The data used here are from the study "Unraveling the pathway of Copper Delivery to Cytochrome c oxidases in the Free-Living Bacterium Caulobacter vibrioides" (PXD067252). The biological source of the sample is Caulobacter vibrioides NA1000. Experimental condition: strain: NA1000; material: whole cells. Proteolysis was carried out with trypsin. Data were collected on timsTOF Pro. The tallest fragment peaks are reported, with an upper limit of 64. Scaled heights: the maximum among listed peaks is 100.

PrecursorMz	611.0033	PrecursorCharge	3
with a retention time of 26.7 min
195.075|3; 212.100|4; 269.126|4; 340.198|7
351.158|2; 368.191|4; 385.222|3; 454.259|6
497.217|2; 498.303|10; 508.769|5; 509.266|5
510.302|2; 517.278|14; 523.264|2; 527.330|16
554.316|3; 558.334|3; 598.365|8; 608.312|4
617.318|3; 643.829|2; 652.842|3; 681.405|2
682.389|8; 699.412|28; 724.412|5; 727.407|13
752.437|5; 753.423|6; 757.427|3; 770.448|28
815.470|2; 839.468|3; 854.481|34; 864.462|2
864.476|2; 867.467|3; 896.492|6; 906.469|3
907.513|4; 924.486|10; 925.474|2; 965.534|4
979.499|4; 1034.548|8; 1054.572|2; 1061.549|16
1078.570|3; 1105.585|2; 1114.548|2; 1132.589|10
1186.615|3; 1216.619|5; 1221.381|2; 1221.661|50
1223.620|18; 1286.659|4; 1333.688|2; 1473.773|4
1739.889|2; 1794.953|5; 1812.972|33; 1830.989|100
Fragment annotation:
m/z 527.33: y5
m/z 598.37: y6 +A
m/z 699.41: y7 +T
m/z 770.45: y8 +A
m/z 907.51: y9 +H
m/z 454.26: y9²⁺
m/z 1078.57: y11 +NG
m/z 1333.69: y14 +PSA
m/z 385.22: b3 +RVE
m/z 498.30: b4 +I
m/z 682.39: b6 +PS
m/z 753.42: b7 +A
m/z 867.47: b8 +N
m/z 924.49: b9 +G
m/z 1061.55: b10 +H
m/z 1132.59: b11 +A
m/z 617.32: b12²⁺ +T
m/z 652.84: b13²⁺ +A
m/z 510.30: y5-NH3
m/z 681.41: y7-H2O
m/z 752.44: y8-H2O
m/z 368.19: b3-NH3
m/z 906.47: b9-H2O
m/z 1216.62: b12-NH3
m/z 608.31: b12-H2O²⁺
m/z 1286.66: b13-H2O
m/z 643.83: b13-H2O²⁺
m/z 839.47: a8
m/z 896.49: a9
m/z 1830.99: parent
Hits:
  RVEIPSANGHATAPALAR	99%
PTMs: none; Monoisotopic mass: 1829.9860 Da; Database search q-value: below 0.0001; Protein's organism: Caulobacter vibrioides
Likely interfering peptide: NPGVPAQGLNVR [z=2] - b3 269.13, y5 558.33, y7 757.43, y8 854.48